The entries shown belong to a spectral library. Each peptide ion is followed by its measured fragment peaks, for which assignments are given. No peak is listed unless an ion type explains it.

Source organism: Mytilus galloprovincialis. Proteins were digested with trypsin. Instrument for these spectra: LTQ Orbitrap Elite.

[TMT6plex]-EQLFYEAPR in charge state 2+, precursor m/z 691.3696
120.081 354 imm F
136.076 293 imm Y
158.092 154 y1-NH3
175.118 349 y1
230.170 881 tag ion
255.145 487 y2-NH3
331.219 279 a1
343.209 244 y3
359.213 310 b1
487.271 475 b2
572.364 211 a3
600.353 447 b3
635.313 186 y5
747.425 999 b4
782.380 209 y6
895.463 249 y7
910.486 595 b5
1023.517 419 y8
1039.531 620 b6
How sure: confident, 99%

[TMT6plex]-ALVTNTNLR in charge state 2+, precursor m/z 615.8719
158.092 82 y1-NH3
175.119 402 y1
230.170 999 tag ion
271.176 86 y2-NH3
273.212 188 a1
288.204 70 y2
301.207 338 b1
385.220 94 y3-NH3
402.248 98 y3
414.291 413 b2
513.360 358 b3
718.386 216 y6
728.451 294 b5
817.455 259 y7
829.496 107 b6
930.534 354 y8
943.536 139 b7
How sure: confident, 99%

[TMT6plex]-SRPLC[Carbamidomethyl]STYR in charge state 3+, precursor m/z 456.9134
112.087 94 imm R-NH3
133.043 215 imm C(cam)
136.076 679 imm Y
158.092 164 y1-NH3
175.119 560 y1
230.170 780 tag ion
317.202 93 b1
321.155 120 y2-NH3
338.182 112 y2
439.229 107 y3
526.262 530 y4
666.415 161 b4-NH3
686.292 999 y5
799.377 325 y6
896.429 809 y7
How sure: confident, 99%

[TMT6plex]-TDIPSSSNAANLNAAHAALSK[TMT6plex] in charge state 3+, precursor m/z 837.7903
110.071 465 imm H
209.104 165 int AH
230.170 546 tag ion
446.245 999 b2
463.310 243 y2
544.240 213 int PSSSNA
559.328 847 b3
576.392 483 y3
647.428 767 y4
718.467 982 y5
725.402 139 b5-H2O
743.419 219 b5
855.526 775 y6
917.480 288 b7
926.562 254 y7
997.599 156 y8
1031.523 211 b8
1102.568 221 b9
1111.641 230 y9
1173.589 355 b10
1287.636 512 b11
How sure: confident, 99%

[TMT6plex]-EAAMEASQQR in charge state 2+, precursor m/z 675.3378
101.071 174 imm Q
158.093 230 y1-NH3
175.119 544 y1
230.170 946 tag ion
303.178 160 y2
331.218 317 a1
359.212 385 b1
402.255 173 a2
430.250 297 b2
501.285 440 b3
518.272 186 y4
589.308 282 y5
632.326 485 b4
761.369 999 b5
832.405 734 b6
849.388 412 y7
919.435 782 b7
991.459 939 y9
How sure: confident, 99%

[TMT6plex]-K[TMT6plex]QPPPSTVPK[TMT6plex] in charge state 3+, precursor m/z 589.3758
230.170 488 tag ion
358.248 106 b2^2+
376.275 81 y1
473.329 999 y2
572.397 91 y3
587.430 180 b1
687.491 75 a2
715.485 321 b2
760.477 70 y5
857.530 351 y6
954.580 243 y7
1051.633 164 y8
How sure: confident, 99%